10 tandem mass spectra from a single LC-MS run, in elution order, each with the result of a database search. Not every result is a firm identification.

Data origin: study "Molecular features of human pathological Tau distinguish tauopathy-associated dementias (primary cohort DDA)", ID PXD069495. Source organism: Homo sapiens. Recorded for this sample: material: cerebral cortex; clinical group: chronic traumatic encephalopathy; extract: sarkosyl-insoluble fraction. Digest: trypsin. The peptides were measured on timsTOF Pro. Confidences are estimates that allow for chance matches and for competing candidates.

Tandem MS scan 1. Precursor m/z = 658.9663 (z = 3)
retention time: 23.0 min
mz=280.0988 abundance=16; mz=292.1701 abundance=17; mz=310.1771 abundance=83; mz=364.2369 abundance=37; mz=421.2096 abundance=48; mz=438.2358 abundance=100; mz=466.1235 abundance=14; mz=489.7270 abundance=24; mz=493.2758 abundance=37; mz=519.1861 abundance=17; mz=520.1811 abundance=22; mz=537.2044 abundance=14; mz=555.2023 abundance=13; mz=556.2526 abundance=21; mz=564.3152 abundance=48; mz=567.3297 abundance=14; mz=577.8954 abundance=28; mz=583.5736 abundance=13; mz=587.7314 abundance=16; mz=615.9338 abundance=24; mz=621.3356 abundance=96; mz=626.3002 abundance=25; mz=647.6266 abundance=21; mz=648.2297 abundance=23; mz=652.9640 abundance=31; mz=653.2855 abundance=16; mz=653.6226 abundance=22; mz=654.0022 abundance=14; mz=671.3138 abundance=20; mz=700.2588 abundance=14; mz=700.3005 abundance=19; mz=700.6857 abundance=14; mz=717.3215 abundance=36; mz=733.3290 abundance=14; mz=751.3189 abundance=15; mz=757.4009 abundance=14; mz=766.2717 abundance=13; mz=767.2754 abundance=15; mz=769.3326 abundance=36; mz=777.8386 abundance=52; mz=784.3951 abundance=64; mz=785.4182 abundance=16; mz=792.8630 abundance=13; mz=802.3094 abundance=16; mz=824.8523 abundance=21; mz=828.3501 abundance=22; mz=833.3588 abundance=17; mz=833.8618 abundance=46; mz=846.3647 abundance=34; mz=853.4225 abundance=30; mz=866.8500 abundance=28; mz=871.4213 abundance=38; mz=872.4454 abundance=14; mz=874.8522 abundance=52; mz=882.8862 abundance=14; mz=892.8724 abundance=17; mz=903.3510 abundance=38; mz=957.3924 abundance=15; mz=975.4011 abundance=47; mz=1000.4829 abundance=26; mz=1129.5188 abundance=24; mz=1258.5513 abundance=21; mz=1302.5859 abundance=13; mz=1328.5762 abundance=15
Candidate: IIHEAGYSEEEC[Trioxidation]KQYK
Est. probability: 55%
Peaks accounted for:
y2+ +YK: 310.1771
y3+ +Q: 438.2358
y5+ +C[Trioxidation]K: 717.3215
y6+ +E: 846.3647
y7+ +E: 975.4011
y14++: 874.8522
y14+++: 583.5736
b3+ +IIH: 364.2369
b4+ +E: 493.2758
b5+ +A: 564.3152
b6+ +G: 621.3356
b7+ +Y: 784.3951
b8+ +S: 871.4213
b9+ +E: 1000.4829
b10+ +E: 1129.5188
b11+ +E: 1258.5513
b13++ +C[Trioxidation]K: 769.3326
b14++ +Q: 833.3588
y3-NH3+: 421.2096
y5-NH3+: 700.3005
y6-H2O+: 828.3501
y7-H2O+: 957.3924
y9-NH3++: 587.7314
b8-H2O+: 853.4225
b10-H2O++: 556.2526
b14-NH3++: 824.8523
precursor-H2O+++: 652.9640
precursor-NH3+++: 653.2855
internal-C[Trioxidation]K: 280.0988
precursor-NH3+++ iso1: 653.6226

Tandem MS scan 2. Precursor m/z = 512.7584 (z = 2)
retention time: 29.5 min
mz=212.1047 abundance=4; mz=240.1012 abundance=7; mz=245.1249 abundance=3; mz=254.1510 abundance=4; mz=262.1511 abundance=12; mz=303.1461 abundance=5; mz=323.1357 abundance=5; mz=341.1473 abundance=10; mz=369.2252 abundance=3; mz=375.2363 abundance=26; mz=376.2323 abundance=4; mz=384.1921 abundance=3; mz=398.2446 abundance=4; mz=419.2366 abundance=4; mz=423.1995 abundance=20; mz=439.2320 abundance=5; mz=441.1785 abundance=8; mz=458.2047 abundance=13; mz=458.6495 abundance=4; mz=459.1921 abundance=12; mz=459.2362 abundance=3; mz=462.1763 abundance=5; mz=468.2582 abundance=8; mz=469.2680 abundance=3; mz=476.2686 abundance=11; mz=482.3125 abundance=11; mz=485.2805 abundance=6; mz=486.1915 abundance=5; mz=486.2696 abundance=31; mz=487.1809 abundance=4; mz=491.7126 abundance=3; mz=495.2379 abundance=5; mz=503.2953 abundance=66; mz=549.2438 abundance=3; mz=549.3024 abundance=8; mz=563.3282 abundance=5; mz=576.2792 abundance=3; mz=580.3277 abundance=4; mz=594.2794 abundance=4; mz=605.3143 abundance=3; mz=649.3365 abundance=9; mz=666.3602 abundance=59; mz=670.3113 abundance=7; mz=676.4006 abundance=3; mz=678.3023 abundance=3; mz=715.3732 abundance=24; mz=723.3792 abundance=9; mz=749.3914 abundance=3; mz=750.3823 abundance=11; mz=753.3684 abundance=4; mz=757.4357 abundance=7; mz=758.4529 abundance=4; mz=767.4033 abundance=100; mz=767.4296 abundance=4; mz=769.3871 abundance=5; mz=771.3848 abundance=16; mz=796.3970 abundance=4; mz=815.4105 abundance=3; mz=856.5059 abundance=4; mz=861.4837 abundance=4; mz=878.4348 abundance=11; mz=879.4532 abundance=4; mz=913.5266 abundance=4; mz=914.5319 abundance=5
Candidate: EQTYQLSR
Est. probability: 99%
Peaks accounted for:
y2+ +SR: 262.1511
y3+ +L: 375.2363
y4+ +Q: 503.2953
y5+ +Y: 666.3602
y6+ +T: 767.4033
y2-NH3+: 245.1249
y4-H2O+: 485.2805
y4-NH3+: 486.2696
y5-NH3+: 649.3365
y6-H2O+: 749.3914
y6-NH3+: 750.3823
y7-NH3+: 878.4348
y7-H2O++: 439.2320
b2-H2O+: 240.1012
b3-H2O+: 341.1473

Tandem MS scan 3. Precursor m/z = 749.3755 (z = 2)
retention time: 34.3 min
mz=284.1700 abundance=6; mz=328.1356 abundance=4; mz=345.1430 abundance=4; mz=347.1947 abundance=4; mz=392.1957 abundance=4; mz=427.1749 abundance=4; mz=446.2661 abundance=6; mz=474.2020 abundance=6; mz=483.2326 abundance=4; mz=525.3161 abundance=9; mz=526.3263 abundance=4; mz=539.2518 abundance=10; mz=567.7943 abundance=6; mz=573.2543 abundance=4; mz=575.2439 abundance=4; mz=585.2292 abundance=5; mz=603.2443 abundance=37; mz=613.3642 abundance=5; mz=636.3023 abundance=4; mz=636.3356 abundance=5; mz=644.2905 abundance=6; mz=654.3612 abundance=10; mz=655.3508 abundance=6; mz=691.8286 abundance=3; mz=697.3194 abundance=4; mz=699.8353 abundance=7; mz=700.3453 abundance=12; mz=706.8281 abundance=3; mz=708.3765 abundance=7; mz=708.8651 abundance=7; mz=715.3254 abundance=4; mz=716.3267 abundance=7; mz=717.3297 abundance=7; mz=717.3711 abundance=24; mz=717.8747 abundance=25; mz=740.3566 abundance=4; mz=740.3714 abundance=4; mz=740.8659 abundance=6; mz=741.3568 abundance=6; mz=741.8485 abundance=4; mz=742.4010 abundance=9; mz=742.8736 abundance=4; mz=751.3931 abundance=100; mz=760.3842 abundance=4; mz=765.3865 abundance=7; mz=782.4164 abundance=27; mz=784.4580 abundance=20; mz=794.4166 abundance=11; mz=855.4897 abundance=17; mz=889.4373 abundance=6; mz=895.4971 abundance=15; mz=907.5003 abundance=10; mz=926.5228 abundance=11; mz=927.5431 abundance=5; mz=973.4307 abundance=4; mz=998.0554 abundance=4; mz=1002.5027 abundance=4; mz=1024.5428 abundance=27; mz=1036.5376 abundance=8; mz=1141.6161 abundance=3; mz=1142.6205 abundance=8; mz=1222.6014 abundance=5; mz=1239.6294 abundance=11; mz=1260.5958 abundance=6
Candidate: [Formyl]-VMSQEIQEQLHK
Est. probability: 70%
Peaks accounted for:
y2+ +HK: 284.1700
y4+ +QL: 525.3161
y5+ +E: 654.3612
y6+ +Q: 782.4164
y7+ +I: 895.4971
y8+ +E: 1024.5428
y10+ +SQ: 1239.6294
b4+: 474.2020
b5+ +E: 603.2443
b6+ +I: 716.3267
b8+ +QE: 973.4307
y5-H2O+: 636.3356
y6-NH3+: 765.3865
y9-H2O++: 567.7943
y10-NH3+: 1222.6014
b3-H2O+: 328.1356
b5-H2O+: 585.2292
precursor-H2O++: 740.3714
precursor-NH3++: 740.8659
internal-SQE: 345.1430

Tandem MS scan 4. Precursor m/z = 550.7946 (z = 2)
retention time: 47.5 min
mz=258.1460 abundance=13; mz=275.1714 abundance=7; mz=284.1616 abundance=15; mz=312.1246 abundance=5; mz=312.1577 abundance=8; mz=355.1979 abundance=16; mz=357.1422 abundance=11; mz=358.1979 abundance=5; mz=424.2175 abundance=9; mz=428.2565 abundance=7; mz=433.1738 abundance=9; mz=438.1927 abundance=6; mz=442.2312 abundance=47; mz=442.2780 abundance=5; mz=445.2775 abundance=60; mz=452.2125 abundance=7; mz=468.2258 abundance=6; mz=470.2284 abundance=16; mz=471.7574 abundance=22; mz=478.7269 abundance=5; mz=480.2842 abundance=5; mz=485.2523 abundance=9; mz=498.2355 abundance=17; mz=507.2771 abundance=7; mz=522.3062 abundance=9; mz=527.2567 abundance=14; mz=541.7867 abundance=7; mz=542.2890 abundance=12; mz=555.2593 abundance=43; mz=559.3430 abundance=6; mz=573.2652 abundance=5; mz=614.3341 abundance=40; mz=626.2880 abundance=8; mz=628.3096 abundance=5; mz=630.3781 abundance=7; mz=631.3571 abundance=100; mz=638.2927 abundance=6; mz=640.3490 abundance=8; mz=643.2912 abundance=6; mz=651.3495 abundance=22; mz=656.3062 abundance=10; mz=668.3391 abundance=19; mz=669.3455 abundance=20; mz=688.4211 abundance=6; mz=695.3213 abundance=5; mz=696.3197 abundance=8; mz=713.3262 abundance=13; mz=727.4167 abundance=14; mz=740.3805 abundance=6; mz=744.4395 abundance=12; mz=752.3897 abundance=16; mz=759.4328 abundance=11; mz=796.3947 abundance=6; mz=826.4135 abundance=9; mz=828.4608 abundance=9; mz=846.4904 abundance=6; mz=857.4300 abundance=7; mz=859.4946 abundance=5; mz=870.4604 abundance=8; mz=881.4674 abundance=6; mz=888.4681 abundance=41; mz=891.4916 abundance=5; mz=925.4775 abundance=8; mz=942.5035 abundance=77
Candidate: SADT[Dehydrated]LWGIQK
Est. probability: 45%
Alternative assignments: SAD[Dehydrated]TLWGIQK 45%
Positional isomers that this scan does not fully resolve.
Peaks accounted for (best match):
y2+ +QK: 275.1714
y4+ +GI: 445.2775
y5+ +W: 631.3571
y6+ +L: 744.4395
y8+ +DT[Dehydrated]: 942.5035
y8++: 471.7574
y9++ +A: 507.2771
b4+: 357.1422
b5+ +L: 470.2284
b6+ +W: 656.3062
b7+ +G: 713.3262
b8+ +I: 826.4135
y2-NH3+: 258.1460
y4-NH3+: 428.2565
y5-NH3+: 614.3341
y6-NH3+: 727.4167
y8-NH3+: 925.4775
b5-H2O+: 452.2125
b6-H2O+: 638.2927
b7-H2O+: 695.3213
a5+: 442.2312
a6+: 628.3096
precursor-H2O++: 541.7867
internal-DT[Dehydrated]L: 312.1577
internal-WGIQ: 485.2523
internal-DT[Dehydrated]LW: 498.2355

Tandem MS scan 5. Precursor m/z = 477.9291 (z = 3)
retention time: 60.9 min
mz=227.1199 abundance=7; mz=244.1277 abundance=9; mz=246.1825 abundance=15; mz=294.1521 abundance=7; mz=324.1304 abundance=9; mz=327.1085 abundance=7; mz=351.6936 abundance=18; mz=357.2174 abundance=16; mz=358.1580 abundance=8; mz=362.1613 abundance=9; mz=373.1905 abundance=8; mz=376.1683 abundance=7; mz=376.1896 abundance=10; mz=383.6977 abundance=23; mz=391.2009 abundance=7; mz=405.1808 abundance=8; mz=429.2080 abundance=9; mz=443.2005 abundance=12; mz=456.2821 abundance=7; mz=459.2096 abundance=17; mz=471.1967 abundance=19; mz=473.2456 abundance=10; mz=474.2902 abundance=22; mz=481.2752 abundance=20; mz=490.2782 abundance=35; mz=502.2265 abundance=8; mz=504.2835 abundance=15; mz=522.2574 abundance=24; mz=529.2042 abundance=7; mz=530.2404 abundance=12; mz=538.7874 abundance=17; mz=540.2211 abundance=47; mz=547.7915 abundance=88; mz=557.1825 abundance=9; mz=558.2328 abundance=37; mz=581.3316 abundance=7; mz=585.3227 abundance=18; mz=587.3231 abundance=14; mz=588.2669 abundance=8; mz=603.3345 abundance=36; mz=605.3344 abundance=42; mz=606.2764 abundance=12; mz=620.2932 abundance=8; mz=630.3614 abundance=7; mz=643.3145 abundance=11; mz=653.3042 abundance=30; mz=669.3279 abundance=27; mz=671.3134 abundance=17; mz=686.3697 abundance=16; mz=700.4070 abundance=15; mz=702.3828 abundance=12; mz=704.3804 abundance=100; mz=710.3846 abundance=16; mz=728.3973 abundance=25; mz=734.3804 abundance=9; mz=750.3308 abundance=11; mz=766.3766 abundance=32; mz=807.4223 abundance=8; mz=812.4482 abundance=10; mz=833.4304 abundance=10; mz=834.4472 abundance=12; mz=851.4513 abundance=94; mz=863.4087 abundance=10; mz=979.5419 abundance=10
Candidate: E[Dehydrated]ILDKFTEEVVK
Est. probability: 50%
Alternative assignments: EILD[Dehydrated]KFTEEVVK 40%
Positional isomers that this scan does not fully resolve.
Peaks accounted for (best match):
y2+ +VK: 246.1825
y4+ +EV: 474.2902
y5+ +E: 603.3345
y6+ +T: 704.3804
y7+ +F: 851.4513
y8+ +K: 979.5419
y8++: 490.2782
y9++ +D: 547.7915
b5+: 581.3316
b6+ +F: 728.3973
y4-H2O+: 456.2821
y5-H2O+: 585.3227
y6-H2O+: 686.3697
y7-H2O+: 833.4304
y8-H2O++: 481.2752
y9-H2O++: 538.7874
b6-H2O+: 710.3846
a6+: 700.4070
internal-DK: 244.1277
internal-EEV: 358.1580
internal-DKF: 391.2009
internal-TEEV: 459.2096
internal-LDKF: 504.2835

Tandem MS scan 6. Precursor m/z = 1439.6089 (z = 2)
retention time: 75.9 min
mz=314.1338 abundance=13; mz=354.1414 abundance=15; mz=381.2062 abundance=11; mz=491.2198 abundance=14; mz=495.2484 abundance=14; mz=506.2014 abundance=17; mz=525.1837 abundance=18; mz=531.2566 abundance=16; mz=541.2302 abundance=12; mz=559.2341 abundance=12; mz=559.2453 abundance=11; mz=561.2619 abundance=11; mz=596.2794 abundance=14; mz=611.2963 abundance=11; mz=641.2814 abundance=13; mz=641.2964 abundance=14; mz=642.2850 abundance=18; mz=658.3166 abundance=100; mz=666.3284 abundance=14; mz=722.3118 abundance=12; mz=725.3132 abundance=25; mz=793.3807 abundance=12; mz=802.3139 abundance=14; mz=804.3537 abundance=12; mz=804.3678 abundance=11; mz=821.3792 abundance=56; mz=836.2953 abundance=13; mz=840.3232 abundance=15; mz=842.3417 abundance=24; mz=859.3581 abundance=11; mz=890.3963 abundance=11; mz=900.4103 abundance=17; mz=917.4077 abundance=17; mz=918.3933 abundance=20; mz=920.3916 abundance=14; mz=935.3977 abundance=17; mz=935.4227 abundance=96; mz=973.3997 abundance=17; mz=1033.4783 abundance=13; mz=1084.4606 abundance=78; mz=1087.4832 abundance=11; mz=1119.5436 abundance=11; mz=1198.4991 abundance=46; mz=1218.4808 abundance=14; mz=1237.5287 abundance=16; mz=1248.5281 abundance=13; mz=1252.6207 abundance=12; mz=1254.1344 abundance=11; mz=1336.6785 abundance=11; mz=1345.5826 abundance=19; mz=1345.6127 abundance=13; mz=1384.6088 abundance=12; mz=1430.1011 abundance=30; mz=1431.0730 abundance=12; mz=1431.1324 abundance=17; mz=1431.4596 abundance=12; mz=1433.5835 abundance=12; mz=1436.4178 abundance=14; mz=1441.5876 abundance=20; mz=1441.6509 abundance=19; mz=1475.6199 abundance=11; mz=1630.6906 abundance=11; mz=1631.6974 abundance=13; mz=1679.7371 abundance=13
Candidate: TSQQNVYNPSEGSTWNPFDDDNFSK via the M+1 peak
Est. probability: 30%
Alternative assignments: TSQQNVYNPSEGSTWN[Deamidated]PFDDDNFSK 15%
Peaks accounted for (best match):
y3+ +FSK: 381.2062
y4+ +N: 495.2484
y6+ +DD: 725.3132
y7+ +D: 840.3232
y9+ +PF: 1084.4606
y10+ +N: 1198.4991
b5+: 559.2453
b6+ +V: 658.3166
b7+ +Y: 821.3792
b8+ +N: 935.4227
b11+ +PSE: 1248.5281
b15+: 1679.7371
b5-H2O+: 541.2302
b6-NH3+: 641.2814
b7-NH3+: 804.3537
b8-H2O+: 917.4077
b8-NH3+: 918.3933
b14-H2O+: 1475.6199
a7+: 793.3807
precursor-H2O++: 1430.1011
internal-PSE: 314.1338
internal-PSEGST: 559.2341
b6-NH3+ iso1: 642.2850

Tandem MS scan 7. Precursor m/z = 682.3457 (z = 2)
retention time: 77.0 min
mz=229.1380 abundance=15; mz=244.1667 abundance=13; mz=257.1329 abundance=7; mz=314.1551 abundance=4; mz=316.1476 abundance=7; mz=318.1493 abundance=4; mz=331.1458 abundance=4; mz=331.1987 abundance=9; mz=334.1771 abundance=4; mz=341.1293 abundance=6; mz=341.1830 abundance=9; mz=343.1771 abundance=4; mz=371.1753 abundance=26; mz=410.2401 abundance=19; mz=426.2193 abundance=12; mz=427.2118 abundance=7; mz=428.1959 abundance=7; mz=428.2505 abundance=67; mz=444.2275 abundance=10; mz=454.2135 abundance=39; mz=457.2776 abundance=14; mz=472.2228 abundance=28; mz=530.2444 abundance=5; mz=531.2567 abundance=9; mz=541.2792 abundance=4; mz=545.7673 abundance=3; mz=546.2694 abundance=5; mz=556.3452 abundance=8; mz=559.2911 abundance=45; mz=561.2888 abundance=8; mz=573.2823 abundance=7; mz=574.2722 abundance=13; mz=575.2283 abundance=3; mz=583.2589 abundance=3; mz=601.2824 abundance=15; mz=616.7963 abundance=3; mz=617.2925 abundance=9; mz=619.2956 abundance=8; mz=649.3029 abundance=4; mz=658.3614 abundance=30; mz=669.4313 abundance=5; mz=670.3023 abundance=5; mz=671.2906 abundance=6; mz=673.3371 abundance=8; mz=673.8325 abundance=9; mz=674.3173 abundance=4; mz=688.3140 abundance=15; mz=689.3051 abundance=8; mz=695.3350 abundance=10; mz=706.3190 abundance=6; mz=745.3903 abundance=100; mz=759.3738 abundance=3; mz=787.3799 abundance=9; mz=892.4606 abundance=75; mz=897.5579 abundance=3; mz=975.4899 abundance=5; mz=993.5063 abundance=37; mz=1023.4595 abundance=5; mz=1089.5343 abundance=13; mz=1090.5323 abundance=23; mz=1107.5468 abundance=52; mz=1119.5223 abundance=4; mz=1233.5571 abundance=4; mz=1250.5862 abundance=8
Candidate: [Delta:H(2)C(2)]-IMNSFSVMPSPK
Est. probability: 85%
Peaks accounted for:
y2+ +PK: 244.1667
y3+ +S: 331.1987
y4+ +P: 428.2505
y5+ +M: 559.2911
y6+ +V: 658.3614
y7+ +S: 745.3903
y8+ +F: 892.4606
b4+: 472.2228
b5+ +F: 619.2956
b6+ +S: 706.3190
y4-H2O+: 410.2401
y5-H2O+: 541.2792
b4-H2O+: 454.2135
b5-H2O+: 601.2824
b6-H2O+: 688.3140
b6-NH3+: 689.3051
b7-H2O+: 787.3799
a4+: 444.2275
precursor-H2O++: 673.3371
precursor-NH3++: 673.8325
internal-SVM: 318.1493
internal-FSV: 334.1771

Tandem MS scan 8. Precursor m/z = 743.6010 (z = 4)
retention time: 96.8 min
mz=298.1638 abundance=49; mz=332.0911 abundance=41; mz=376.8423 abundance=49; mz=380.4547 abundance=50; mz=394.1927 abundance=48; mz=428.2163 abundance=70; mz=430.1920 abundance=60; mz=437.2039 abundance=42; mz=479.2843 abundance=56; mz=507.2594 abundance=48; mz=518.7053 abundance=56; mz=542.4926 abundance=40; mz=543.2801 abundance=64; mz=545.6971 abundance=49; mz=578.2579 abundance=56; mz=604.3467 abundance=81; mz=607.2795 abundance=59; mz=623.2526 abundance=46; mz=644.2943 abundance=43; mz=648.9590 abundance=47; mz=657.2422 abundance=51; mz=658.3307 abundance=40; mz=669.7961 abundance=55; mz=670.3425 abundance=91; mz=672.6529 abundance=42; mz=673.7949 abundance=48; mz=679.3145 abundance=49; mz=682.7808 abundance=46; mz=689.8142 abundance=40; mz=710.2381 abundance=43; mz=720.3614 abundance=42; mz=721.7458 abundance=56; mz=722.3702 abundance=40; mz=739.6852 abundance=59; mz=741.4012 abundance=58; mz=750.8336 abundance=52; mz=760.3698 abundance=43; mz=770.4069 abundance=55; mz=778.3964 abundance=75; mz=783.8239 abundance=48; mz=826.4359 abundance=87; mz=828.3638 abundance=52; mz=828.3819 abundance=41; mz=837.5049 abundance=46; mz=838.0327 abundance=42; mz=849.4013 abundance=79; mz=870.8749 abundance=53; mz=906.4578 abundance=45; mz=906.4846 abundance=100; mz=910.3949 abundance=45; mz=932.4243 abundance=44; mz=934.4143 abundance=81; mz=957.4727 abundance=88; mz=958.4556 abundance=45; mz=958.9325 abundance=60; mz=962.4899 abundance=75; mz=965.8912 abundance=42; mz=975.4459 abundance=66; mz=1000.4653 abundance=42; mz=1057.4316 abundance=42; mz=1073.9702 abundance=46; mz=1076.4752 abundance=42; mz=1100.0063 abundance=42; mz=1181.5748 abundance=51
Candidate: VAEQLEVGMVGVNEGLISSVEC[Propionamide]PFGGVK with an iron(III) ion in place of three protons (+52.911 Da) (unlocalised)
Est. probability: 40%
Peaks accounted for:
y6+: 604.3467
y7+ +C[Propionamide]: 778.3964
y12++: 673.7949
b4+: 428.2163
b6+ +LE: 670.3425
b8+ +VG: 826.4359
b9+ +M: 957.4727

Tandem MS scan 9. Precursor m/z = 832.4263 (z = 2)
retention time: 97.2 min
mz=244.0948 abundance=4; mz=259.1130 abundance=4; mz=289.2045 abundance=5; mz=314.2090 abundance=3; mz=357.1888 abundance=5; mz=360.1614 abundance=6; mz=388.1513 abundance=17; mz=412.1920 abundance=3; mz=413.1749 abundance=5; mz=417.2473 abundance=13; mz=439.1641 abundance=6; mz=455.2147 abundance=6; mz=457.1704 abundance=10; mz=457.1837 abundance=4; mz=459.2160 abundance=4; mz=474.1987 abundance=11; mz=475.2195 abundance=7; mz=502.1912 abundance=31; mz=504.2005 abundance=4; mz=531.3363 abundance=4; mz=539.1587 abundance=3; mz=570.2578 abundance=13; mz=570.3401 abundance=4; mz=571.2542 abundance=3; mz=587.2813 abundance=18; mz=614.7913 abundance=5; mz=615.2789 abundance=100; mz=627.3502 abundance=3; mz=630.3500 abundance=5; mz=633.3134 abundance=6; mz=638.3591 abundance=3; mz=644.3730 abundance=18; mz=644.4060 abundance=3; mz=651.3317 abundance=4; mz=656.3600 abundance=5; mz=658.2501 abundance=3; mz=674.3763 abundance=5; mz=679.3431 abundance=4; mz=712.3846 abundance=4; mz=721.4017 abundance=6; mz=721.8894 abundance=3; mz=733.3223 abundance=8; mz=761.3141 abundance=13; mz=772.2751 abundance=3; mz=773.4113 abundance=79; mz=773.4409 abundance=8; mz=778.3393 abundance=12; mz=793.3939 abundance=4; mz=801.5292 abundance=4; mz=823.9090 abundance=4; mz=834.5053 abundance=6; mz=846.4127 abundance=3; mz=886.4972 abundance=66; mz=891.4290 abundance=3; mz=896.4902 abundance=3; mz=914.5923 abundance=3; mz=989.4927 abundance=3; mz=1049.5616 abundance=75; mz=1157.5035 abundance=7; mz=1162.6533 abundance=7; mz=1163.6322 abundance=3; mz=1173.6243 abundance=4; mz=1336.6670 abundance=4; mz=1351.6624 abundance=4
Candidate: [Glu->pyro-Glu]-EFENLYIENLELR
Est. probability: 75%
Peaks accounted for:
y3+ +ELR: 417.2473
y5+ +NL: 644.3730
y6+ +E: 773.4113
y7+ +I: 886.4972
y8+ +Y: 1049.5616
y9+ +L: 1162.6533
b3+ +[Glu->pyro-Glu]-EFE: 388.1513
b4+ +N: 502.1912
b5+ +L: 615.2789
b6+ +Y: 778.3393
b7+ +I: 891.4290
y5-NH3+: 627.3502
b6-NH3+: 761.3141
a3+: 360.1614
a4+: 474.1987
a5+: 587.2813
precursor-NH3++: 823.9090
internal-EN: 244.0948

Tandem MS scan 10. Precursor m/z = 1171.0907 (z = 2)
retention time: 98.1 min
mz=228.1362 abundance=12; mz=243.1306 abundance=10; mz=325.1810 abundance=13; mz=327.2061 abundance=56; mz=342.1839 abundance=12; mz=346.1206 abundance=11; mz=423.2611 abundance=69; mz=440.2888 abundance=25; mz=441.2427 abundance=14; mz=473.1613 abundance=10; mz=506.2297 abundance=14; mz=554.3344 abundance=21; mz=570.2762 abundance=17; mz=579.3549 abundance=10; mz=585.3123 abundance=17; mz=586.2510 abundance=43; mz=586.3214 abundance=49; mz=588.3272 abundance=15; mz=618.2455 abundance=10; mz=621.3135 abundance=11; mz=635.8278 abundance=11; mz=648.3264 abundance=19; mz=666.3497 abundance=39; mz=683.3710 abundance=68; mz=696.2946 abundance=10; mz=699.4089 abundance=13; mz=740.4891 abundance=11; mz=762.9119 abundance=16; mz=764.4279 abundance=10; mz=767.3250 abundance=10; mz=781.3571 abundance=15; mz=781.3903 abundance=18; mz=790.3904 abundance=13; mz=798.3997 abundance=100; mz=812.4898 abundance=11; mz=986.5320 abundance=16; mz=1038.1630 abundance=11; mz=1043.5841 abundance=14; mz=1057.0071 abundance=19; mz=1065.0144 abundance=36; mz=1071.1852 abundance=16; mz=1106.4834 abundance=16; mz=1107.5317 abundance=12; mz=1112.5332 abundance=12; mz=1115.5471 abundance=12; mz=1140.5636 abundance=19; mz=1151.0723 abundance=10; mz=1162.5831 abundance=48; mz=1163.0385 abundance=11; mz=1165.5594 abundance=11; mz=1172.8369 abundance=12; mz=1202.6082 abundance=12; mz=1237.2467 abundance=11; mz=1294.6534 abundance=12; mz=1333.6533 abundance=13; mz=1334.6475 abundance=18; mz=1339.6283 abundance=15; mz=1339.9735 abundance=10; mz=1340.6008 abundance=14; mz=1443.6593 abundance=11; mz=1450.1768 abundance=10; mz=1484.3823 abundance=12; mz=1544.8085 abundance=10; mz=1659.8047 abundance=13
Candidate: LVNLNEDPLMSEC[Propionamide]LLYYIK
Est. probability: 99%
Peaks accounted for:
y3+ +YIK: 423.2611
y4+ +Y: 586.3214
y5+ +L: 699.4089
y6+ +L: 812.4898
y7+ +C[Propionamide]: 986.5320
y9+ +SE: 1202.6082
y10+ +M: 1333.6533
y17++: 1065.0144
b3+ +LVN: 327.2061
b4+ +L: 440.2888
b5+ +N: 554.3344
b6+ +E: 683.3710
b7+ +D: 798.3997
b6-NH3+: 666.3497
b7-NH3+: 781.3571
precursor-NH3++: 1162.5831
internal-NL: 228.1362
internal-PLM: 342.1839
internal-VNLN: 441.2427
y10+ iso1: 1334.6475